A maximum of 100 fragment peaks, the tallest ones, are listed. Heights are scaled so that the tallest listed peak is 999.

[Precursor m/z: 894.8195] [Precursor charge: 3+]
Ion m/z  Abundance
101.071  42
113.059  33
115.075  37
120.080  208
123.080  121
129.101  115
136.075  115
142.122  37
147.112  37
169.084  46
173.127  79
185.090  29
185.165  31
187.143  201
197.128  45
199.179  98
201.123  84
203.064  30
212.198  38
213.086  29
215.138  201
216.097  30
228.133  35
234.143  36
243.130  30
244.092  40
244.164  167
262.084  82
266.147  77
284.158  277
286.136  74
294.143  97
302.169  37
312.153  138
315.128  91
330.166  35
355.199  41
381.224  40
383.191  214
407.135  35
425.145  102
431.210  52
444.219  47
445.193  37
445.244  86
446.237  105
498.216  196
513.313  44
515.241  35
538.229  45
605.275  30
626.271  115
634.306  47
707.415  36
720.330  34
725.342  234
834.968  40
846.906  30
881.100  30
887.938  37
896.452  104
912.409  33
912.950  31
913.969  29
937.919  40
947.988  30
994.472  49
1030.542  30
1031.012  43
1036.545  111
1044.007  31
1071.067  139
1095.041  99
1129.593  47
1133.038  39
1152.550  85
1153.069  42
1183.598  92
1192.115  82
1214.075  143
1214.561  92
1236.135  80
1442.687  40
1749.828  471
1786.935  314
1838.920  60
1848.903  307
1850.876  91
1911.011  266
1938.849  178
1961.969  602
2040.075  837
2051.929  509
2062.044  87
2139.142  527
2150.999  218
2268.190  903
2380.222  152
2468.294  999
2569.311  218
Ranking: {"ITSLEVENQNLRGVVQDLQQAISK": "90%"}
Elemental formula: C114H196N34O40; Calculated monoisotopic mass: 2681.4348 Da; Error: +0.7 ppm; Matched intensity: 40%; Protein match: Elongation factor 1-delta (Eef1d, P57776); Precursor neutral mass: 2681.437 Da; Order not fixed by the main ion series: N8-Q9, N10-V15, Q16-I22
Ion assignments: 101.071 imm Q, 129.101 y1-18, 147.112 y1, 187.143 a2, 197.128 b2-18, 201.123 y4-17^2, 215.138 b2, 234.143 y2, 284.158 b3-18, 302.169 b3, 312.153 int SLE-18, 330.166 int SLE, 431.210 int TSLE, 834.968 y15^2, 1030.542 y9, 1911.011 y17, 2040.075 y18, 2139.142 y19, 2268.190 y20, 2468.294 y22, 2569.311 y23

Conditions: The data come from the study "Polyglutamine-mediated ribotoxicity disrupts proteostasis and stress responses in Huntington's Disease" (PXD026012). Organisms in this study: Homo sapiens and Mus musculus. The sample: method: HCD, Orbitrap MS/MS peak list (MaxQuant). Protein cleavage by trypsin. Peaks come from MaxQuant's processed lists, in which most multiply charged fragments are given as 1+.